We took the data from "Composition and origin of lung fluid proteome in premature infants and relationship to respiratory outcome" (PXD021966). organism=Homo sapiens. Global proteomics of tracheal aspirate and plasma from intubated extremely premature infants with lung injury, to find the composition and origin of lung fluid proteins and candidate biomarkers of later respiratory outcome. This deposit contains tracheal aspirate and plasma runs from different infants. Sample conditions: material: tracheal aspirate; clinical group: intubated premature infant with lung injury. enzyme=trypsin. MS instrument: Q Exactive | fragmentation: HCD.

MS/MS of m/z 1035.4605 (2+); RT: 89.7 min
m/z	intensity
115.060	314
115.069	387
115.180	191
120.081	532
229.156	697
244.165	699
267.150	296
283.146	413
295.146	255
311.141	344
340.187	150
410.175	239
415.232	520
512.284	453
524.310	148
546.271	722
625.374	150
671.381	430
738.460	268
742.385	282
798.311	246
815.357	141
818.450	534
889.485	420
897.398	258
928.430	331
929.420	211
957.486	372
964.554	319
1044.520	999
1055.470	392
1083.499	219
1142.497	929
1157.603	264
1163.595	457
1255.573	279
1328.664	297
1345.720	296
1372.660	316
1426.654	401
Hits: {"FFDSFGNLSSAS[Phospho]AIMGNPK": 0.95}
Formula: C89H133N22O31PS
Theoretical neutral mass: 2068.8965 Da
Intensity explained: 54%
Backbone bonds with an ion: 10 of 18
Neutral mass: 2068.906 Da
Residues whose order the peaks leave open: S4-F5, G6-N7, S10-A11, S12-I14, G16-N17, P18-K19
Explained peaks:
115.060	314	?
115.069	387	?
115.180	191	?
120.081	532	imm. F
229.156	697	?
244.165	699	y2
267.150	296	a2
283.146	413	?
295.146	255	b2
311.141	344	?
340.187	150	?
410.175	239	b3
415.232	520	y4
512.284	453	?
524.310	148	?
546.271	722	y5
625.374	150	?
671.381	430	?
738.460	268	?
742.385	282	?
798.311	246	b7-NH3
815.357	141	b7
818.450	534	?
889.485	420	?
897.398	258	y8
928.430	331	b8
929.420	211	?
957.486	372	y10-H3PO4
964.554	319	?
1044.520	999	y11-H3PO4
1055.470	392	y10
1083.499	219	?
1142.497	929	y11
1157.603	264	y12-H3PO4
1163.595	457	?
1255.573	279	y12
1328.664	297	y14-H3PO4
1345.720	296	?
1372.660	316	?
1426.654	401	y14